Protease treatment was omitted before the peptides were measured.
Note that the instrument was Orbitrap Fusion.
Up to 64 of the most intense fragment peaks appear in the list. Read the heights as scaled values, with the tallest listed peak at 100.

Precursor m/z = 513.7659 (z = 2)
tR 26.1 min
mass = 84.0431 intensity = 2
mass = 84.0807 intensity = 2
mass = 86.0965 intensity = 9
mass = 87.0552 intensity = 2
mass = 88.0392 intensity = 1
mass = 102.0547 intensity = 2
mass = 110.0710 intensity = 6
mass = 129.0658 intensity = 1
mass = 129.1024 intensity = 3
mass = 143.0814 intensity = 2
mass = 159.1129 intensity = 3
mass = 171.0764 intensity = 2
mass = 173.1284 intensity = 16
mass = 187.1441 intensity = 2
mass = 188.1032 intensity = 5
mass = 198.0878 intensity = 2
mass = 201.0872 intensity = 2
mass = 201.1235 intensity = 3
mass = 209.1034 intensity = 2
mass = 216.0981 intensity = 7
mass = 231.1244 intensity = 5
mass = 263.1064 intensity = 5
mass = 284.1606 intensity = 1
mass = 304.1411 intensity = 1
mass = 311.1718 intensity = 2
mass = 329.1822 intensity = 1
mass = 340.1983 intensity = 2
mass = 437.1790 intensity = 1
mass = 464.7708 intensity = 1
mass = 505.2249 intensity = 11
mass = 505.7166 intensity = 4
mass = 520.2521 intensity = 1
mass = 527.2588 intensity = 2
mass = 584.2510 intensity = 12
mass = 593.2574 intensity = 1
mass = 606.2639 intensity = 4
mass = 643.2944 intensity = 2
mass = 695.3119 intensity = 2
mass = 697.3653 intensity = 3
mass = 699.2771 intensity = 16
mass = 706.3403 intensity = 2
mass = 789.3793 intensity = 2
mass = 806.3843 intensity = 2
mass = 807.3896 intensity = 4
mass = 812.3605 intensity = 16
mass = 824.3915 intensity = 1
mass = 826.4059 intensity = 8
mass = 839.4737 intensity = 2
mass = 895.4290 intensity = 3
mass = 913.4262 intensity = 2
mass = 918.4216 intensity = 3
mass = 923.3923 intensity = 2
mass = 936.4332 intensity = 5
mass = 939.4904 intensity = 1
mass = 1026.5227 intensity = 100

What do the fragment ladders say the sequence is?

Since the precursor at m/z 513.7659 has charge 2+, its neutral mass is 1025.517 Da.

Stepping through the y ions from the C-terminus, beginning from water plus a proton (19.018):
y 340.1983: +321.1805 = unidentified residues
y 697.3653: +357.1670 = unidentified residues
y 826.4059: +129.0406 = E
y 939.4904: +113.0845 = L/I
MH+ - last y ion: 87.03 = S

We read the b series from the N-terminus, starting from a proton (1.007):
b2 201.1235: +200.1162 = a gap that could be L/I + S, or T + V
b 824.3915: +623.2680 = unidentified residues
b 895.4290: +71.0375 = A
From the last b ion to the whole peptide (MH+ - H2O): 113.08 = L/I

Between the cleavages of b 824.3915 and y 340.1983, by the precursor mass: 137.06 = H

Reading, N- to C-terminus: SLE[357.1670 Da]HAL (unresolved stretches are given as masses). Any L could be I.

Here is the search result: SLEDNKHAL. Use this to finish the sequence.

Gap 357.1670 -> DNK (357.165)
Calculated mass 1025.514 Da; observed 1025.517 Da.

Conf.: 99%
Assigned peaks: 340.1983 = y3, 697.3653 = y6, 826.4059 = y7, 939.4904 = y8, 201.1235 = b2, 824.3915 = b7, 895.4290 = b8, 806.3843 = b7-H2O, 173.1284 = a2, 1026.5227 = p, 84.0431 = immonium E-H2O, 84.0807 = immonium K-NH3, 86.0965 = immonium L/I, 87.0552 = immonium N, 88.0392 = immonium D, 102.0547 = immonium E, 110.0710 = immonium H
Probable second peptide in the scan: NTIDPSHPM[+15.9949] (2+, m/z 514.23): 216.0981 = b2, 263.1064 = y2, 329.1822 = b3, 584.2510 = y5, 699.2771 = y6, 812.3605 = y7